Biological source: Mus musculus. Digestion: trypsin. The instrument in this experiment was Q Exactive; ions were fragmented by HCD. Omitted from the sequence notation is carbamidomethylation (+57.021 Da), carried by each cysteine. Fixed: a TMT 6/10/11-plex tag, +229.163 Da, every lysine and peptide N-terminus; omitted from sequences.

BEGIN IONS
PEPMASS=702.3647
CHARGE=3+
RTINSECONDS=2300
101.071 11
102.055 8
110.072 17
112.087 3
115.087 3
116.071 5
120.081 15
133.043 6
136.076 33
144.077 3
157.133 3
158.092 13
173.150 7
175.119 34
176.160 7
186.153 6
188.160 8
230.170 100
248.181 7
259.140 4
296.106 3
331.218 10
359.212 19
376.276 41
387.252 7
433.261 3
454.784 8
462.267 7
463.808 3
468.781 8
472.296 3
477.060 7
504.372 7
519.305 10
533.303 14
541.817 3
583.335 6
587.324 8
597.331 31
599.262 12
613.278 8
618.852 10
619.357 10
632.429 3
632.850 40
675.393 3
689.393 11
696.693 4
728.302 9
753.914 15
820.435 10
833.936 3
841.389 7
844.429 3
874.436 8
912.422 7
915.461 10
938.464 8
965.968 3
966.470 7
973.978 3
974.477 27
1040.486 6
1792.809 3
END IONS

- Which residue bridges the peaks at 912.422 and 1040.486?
  The difference is 128.064, which corresponds to glutamine (Q), residue mass 128.059.

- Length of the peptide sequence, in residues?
  Length: 13 residues.

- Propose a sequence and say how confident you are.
  EGKYEQAIECYTR
Est. probability: 99%
Next best: none found

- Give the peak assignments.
    230.170 whole tag
  632.850 b7(2+)
  175.119 y1
  136.076 Imm-Y
  597.331 b6(2+)
  359.212 b1
  753.914 b9(2+)
  533.303 b5(2+)
  158.092 y1-NH3
  599.262 y4
  101.071 Imm-Q
  689.393 b8(2+)
  915.461 b11(2+)
  331.218 a1
  728.302 y5
  102.055 Imm-E
  468.781 b4(2+)
  912.422 y7
  387.252 b3(2+)
  841.389 y6
  133.043 Imm-C(cam)
  1040.486 y8
  259.140 y2-NH3
  696.693 precursor-NH3(3+)
  833.936 b10(2+)
  112.087 Imm-R-NH3

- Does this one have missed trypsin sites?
  1: after K3.

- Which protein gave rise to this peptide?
  RNA polymerase II-associated protein 3 (Rpap3, Q9D706), residues 297 to 309.

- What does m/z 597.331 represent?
  You are looking at b6(2+) at m/z 597.331, which corresponds to the first 6 residues (EGKYEQ), charge 2+.